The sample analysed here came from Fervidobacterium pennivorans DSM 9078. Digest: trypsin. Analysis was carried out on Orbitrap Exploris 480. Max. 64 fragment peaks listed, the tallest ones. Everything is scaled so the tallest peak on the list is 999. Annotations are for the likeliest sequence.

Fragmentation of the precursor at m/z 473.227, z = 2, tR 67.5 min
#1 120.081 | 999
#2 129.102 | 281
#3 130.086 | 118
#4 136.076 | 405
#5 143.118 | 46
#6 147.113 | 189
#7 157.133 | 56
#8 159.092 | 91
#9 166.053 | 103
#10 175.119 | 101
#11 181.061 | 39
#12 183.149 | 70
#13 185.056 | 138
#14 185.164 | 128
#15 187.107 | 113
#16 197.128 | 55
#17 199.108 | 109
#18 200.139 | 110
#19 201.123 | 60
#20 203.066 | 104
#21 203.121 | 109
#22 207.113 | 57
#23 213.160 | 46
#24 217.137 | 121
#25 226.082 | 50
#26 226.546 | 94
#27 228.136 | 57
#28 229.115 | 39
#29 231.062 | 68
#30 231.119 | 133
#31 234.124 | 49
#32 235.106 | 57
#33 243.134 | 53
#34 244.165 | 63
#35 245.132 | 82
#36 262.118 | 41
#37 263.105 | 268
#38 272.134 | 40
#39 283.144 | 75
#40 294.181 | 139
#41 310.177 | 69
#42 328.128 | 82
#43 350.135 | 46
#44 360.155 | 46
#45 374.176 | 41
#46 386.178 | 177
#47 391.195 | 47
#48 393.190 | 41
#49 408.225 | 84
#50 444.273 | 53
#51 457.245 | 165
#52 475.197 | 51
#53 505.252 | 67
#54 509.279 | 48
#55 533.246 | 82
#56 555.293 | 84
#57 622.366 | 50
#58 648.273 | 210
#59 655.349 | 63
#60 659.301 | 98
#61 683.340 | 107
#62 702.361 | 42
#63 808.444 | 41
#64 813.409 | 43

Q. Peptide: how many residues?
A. Length: 7 residues.

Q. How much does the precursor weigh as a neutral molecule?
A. Using (m/z − 1.00728) × 2, the mass is 944.439 Da.

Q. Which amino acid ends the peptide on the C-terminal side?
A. Residue: lysine (K).

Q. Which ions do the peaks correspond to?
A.
120.081 imm F
129.102 y1-18
130.086 y1-17
147.113 y1
226.082 b2-18
294.181 y2
391.195 y3-17
408.225 y3
555.293 y4
702.361 y5

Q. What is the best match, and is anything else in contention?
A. ENFFNFK
How sure: secure, 99%

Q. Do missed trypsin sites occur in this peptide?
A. No site was missed.

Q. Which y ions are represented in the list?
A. y1, y2, y3, y4 and y5.

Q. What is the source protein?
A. HD superfamily hydrolase (Ferpe_1347, H9UD31), residues 332 to 338.